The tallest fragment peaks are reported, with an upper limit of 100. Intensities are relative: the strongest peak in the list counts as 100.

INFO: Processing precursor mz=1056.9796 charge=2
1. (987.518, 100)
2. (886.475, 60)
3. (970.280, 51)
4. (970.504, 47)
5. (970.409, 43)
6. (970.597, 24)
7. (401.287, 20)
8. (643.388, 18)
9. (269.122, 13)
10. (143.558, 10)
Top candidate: TYNEDM(ox)ENITNENQLLR, probable
Formula: C86H137N25O35S; Theoretical neutral mass: 2111.9430 Da; Mass error: +0.8 ppm; Matched intensity: 63%; Bonds covered: 4 of 16; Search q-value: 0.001; From protein: Uncharacterized protein (SS50377_18514, V6LCN7); Order not shown by the fragments: T1-I9, N11-E12, N13-Q14, L15-R17
Fragment annotation: y3 = 401.287; y5 = 643.388; y7 = 886.475; y8 = 987.518; y8-NH3 = 970.504

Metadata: The sample derives from Spironucleus salmonicida. Recorded for this sample: extract: native anti-HA co-immunoprecipitation eluate. Digestion was done with trypsin. The instrument used was Orbitrap Fusion Lumos.